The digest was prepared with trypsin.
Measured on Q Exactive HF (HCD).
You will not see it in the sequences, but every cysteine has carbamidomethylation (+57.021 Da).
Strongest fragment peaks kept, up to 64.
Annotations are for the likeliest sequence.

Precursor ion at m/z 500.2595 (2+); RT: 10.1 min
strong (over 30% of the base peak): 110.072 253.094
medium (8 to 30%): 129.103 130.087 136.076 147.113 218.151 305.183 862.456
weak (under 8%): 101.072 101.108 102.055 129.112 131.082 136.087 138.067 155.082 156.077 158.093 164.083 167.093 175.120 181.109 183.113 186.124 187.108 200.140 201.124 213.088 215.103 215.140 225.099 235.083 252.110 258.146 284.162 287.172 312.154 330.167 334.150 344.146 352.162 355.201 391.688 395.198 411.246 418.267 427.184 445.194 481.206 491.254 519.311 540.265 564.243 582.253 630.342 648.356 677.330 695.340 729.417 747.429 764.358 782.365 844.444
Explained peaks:
101.108 immonium K
102.055 immonium E
110.072 immonium H
129.103 y1-H2O
130.087 y1-NH3
147.113 y1
187.108 internal-DV-CO
200.140 y2-H2O
201.124 y2-NH3
215.103 internal-DV
215.140 internal-TL
218.151 y2
225.099 a2
235.083 b2-H2O
253.094 b2
287.172 y3-H2O
305.183 y3
312.154 internal-VET-H2O
330.167 internal-VET
334.150 b3-H2O
344.146 internal-DVE
352.162 b3
391.688 b7^2
418.267 y4
445.194 internal-DVET
481.206 b4
491.254 precursor-H2O^2
519.311 y5
564.243 b5-H2O
582.253 b5
630.342 y6-H2O
648.356 y6
677.330 b6-H2O
695.340 b6
729.417 y7-H2O
747.429 y7
764.358 b7-H2O
782.365 b7
844.444 y8-H2O
862.456 y8
Leading candidate: HDVETLSAK
Confidence: confident
Alternatives: none close
Mods: none
Elemental formula: C42H70N12O16
Theoretical neutral mass: 998.5033 Da
Error: +1.2 ppm
Bond coverage: 8 of 8
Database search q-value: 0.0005
Order taken from the database: none